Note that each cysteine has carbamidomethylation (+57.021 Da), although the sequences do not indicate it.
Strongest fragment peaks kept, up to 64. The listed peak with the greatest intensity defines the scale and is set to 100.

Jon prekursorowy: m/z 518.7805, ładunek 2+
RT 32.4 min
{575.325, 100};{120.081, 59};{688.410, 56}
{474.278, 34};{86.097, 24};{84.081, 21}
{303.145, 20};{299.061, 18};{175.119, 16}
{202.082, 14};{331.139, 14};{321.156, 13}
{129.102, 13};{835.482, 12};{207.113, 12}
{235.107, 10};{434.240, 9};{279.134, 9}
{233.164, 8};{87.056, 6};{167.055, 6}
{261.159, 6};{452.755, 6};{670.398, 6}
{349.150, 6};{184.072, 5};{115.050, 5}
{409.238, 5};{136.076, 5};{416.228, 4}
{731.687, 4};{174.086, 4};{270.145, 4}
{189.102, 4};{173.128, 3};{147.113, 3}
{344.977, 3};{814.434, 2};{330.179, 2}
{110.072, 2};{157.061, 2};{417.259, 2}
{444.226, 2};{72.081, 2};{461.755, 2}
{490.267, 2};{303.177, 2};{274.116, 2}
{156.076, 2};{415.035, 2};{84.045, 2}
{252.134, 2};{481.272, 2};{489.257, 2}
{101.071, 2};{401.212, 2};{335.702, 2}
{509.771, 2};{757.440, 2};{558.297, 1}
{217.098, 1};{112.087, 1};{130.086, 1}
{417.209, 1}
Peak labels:
| m/z | ion |
|---|---|
| 575.325 | y(4)+ |
| 120.081 | imm F |
| 688.410 | y(5)+ |
| 474.278 | y(3)+ |
| 86.097 | imm L/I |
| 175.119 | y(1)+ |
| 202.082 | b(3)+ |
| 331.139 | b(4)-H2O+ |
| 321.156 | a(4)+ |
| 835.482 | y(6)+ |
| 207.113 | internal-SF-CO |
| 235.107 | internal-SF |
| 233.164 | internal-FL-CO |
| 87.056 | a(2)+ |
| 261.159 | internal-FL |
| 452.755 | y(7)-H2O++ |
| 670.398 | y(5)-H2O+ |
| 349.150 | b(4)+ |
| 184.072 | b(3)-H2O+ |
| 115.050 | b(2)+ |
| 409.238 | y(6)-H2O++ |
| 174.086 | a(3)+ |
| 417.259 | y(2)+ |
| 444.226 | b(5)-H2O+ |
| 461.755 | y(7)++ |
| 490.267 | y(8)++ |
| 401.212 | internal-TGK(gg) |
| 335.702 | y(5)-H2O++ |
| 509.771 | precursor-H2O++ |
| 558.297 | y(4)-NH3+ |
| 217.098 | internal-SF-H2O |
| 112.087 | imm R-NH3 |
Call: GGSFLTGK(gg)R
Estimated confidence: 99%
PTMs: a diglycine remnant of ubiquitin on K8; Theoretical neutral mass: 1035.5461 Da; Precursor error: +0.3 ppm; Bond coverage: 8 of 8; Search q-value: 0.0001; Precursor neutral mass: 1035.546 Da

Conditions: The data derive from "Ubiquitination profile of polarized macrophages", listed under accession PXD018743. Origin (species): Mus musculus. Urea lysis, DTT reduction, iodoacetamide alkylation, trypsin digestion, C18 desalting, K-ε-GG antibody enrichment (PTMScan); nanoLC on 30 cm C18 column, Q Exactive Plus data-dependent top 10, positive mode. Experimental condition: material: macrophages; treatment: interleukin-4; extract: K-ε-GG ubiquitin remnant peptide enrichment. The enzyme used for digestion was trypsin. Fragmentation was carried out by HCD.